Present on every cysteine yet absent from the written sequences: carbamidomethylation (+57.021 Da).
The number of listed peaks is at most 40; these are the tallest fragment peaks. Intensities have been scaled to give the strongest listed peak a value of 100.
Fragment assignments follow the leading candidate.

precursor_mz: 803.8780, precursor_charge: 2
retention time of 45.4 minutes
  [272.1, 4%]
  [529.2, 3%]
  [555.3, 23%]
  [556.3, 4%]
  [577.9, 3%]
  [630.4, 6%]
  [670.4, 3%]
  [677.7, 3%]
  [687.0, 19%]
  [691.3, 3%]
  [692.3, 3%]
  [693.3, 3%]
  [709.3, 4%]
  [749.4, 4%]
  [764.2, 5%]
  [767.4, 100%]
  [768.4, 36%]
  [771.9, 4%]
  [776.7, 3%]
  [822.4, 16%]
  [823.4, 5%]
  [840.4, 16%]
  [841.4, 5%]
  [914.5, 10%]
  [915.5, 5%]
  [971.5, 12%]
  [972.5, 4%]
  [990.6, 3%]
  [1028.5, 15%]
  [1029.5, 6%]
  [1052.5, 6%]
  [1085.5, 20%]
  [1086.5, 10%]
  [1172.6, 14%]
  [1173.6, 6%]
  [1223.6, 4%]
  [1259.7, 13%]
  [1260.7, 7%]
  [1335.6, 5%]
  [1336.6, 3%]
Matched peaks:
y2 +PR 272.1
y5 +GPE 555.3
y6 +D 670.4
y7 +P 767.4
y8 +F 914.5
y9 +G 971.5
y10 +G 1028.5
y11 +G 1085.5
y12 +S 1172.6
y13 +S 1259.7
y13^2 630.4
y14^2 +L 687.0
b8 693.3
b9 +F 840.4
b11 +PD 1052.5
b14 +GPE 1335.6
y7-18 749.4
y12-18^2 577.9
b9-18 822.4
y5 isotope 556.3
y7 isotope 768.4
b9 isotope 841.4
y8 isotope 915.5
y9 isotope 972.5
y10 isotope 1029.5
y11 isotope 1086.5
y12 isotope 1173.6
y13 isotope 1260.7
b14 isotope 1336.6
Possible sequences:
1) AYLSSGGGFPDGPEPR - confident, 99%
Modified residues: none; Elemental formula: C71H103N19O24; Calculated mass: 1605.7423 Da; Error: -0.6 ppm; Bonds covered: 11 of 15; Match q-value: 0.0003; Order taken from the database: A1-Y2, G12-E14, P15-R16

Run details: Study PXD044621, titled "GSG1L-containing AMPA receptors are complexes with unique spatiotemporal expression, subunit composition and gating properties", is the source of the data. Material from Rattus norvegicus was analysed. The study characterises AMPA receptor complexes containing the auxiliary subunit GSG1L in rat brain. GSG1L-containing complexes were affinity purified from solubilized brain membranes of wild-type rats with three anti-GSG1L antibodies, with GSG1L knockout brain as negative control, and co-purified proteins were quantified by LC-MS/MS. Peptides were generated by digestion with trypsin. The instrument was LTQ Orbitrap Elite. Fragments were measured at unit resolution, so match them within 0.5 m/z.